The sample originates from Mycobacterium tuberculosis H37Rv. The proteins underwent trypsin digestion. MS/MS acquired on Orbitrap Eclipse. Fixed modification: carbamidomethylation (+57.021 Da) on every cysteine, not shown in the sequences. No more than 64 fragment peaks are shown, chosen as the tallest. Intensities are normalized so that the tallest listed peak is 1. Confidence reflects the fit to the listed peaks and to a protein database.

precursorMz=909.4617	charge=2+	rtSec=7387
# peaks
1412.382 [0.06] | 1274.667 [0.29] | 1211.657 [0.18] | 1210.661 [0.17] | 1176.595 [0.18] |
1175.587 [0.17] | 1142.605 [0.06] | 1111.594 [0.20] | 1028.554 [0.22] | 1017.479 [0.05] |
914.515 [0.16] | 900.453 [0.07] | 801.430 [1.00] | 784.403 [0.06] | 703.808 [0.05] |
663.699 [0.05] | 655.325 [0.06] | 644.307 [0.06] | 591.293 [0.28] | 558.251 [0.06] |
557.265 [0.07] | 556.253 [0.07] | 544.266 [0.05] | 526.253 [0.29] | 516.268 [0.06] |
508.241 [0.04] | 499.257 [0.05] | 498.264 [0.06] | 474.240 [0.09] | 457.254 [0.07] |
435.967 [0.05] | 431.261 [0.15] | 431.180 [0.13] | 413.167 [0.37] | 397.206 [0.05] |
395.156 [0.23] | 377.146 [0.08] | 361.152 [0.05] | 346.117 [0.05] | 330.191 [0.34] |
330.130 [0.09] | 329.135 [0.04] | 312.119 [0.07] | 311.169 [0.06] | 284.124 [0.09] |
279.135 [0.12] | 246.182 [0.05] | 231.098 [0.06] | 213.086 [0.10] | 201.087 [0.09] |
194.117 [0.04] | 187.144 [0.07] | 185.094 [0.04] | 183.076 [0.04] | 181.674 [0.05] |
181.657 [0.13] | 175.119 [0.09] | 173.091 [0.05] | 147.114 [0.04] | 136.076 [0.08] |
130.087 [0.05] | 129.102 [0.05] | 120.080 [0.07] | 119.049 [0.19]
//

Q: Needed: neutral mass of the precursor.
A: The neutral mass is 1816.909 Da, from (m/z − 1.00728) × 2.

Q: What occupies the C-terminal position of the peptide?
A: K, lysine.

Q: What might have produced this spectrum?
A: EAETIVM[Oxidation]NLPICGQVK (0.99)

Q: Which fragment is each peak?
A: {"147.114": "y1+", "246.182": "y2+", "431.261": "y4+", "591.293": "y5+", "801.430": "y7+", "914.515": "y8+", "1028.554": "y9+", "1175.587": "y10+", "1274.667": "y11+", "201.087": "b2+", "330.130": "b3+", "431.180": "b4+", "544.266": "b5+", "1017.479": "b9+", "129.102": "y1-H2O+", "130.087": "y1-NH3+", "784.403": "y7-NH3+", "1111.594": "y10-CH4SO+", "1210.661": "y11-CH4SO+", "183.076": "b2-H2O+", "312.119": "b3-H2O+", "413.167": "b4-H2O+", "526.253": "b5-H2O+", "173.091": "a2+", "516.268": "a5+", "900.453": "precursor-H2O++", "213.086": "internal ET-H2O", "231.098": "internal ET", "346.117": "internal CGQ", "361.152": "internal VM[Oxidation]N", "474.240": "internal IVM[Oxidation]N", "556.253": "internal PICGQ", "655.325": "internal PICGQV", "1176.595": "y10+ isotope", "1211.657": "y11-CH4SO+ isotope"}

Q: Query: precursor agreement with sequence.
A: Compared with the calculated m/z (909.4604), the error amounts to +1.4 ppm.

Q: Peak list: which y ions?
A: y1, y2, y4, y5, y7, y8, y9, y10 and y11.

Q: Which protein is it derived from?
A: Uncharacterized protein (Rv0424c, P96270), residues 21 to 36.